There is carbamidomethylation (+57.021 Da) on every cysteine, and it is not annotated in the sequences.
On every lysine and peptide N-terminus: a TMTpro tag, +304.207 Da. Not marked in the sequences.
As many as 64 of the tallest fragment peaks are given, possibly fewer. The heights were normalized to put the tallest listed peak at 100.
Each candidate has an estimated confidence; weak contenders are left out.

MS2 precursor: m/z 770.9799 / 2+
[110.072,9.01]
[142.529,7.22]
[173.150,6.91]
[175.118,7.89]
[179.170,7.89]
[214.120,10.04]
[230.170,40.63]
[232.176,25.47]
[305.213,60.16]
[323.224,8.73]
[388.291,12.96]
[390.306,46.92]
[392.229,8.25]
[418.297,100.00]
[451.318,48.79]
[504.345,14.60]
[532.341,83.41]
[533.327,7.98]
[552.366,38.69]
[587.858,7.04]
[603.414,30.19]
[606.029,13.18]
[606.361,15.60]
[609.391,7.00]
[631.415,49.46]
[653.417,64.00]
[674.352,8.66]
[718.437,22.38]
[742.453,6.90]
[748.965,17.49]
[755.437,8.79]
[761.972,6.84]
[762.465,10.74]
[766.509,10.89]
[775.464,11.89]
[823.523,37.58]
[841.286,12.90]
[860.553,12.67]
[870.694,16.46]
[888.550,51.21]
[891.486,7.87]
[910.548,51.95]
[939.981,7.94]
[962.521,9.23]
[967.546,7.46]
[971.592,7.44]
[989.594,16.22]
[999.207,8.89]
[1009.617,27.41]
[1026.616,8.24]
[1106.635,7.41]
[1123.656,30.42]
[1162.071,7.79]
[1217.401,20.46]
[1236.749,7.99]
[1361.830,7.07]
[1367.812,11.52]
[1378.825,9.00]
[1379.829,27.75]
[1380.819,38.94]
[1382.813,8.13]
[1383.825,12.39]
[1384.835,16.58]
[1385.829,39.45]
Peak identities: 214.120 [internal NV] | 305.213 [intact tag] | 390.306 [a1] | 418.297 [b1] | 451.318 [y1] | 504.345 [a2] | 532.341 [b2] | 552.366 [y2] | 603.414 [a3] | 631.415 [b3] | 653.417 [y3] | 718.437 [b4] | 761.972 [parent-18^2+] | 762.465 [parent-17^2+] | 766.509 [y4] | 775.464 [b5] | 823.523 [y5] | 860.553 [a6] | 888.550 [b6] | 910.548 [y6] | 971.592 [b7-18] | 989.594 [b7] | 1009.617 [y7] | 1106.635 [y8-17] | 1123.656 [y8]
Possible peptides:
1) INVSGLTTK	confident
Formula: C56[13C]14H123N13[15N]4O20
Precursor mass error: -1.9 ppm
Explained intensity: 62%
Backbone bonds with an ion: 8 of 8
From protein: Aspartate aminotransferase, cytoplasmic (GOT1, P17174)
Observed mass: 1539.945 Da
Order taken from the database: none

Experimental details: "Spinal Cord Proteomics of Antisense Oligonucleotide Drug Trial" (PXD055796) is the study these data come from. The sample under study is from Homo sapiens. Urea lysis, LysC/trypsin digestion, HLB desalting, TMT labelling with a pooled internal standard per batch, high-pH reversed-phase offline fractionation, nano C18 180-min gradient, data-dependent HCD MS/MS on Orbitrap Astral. Conditions of this sample: run type: fraction series; material: spinal cord tissue; extract: high-pH reversed-phase peptide fraction; fraction: 25. The enzyme used for digestion was trypsin. Spectra were recorded on Orbitrap Astral using HCD fragmentation.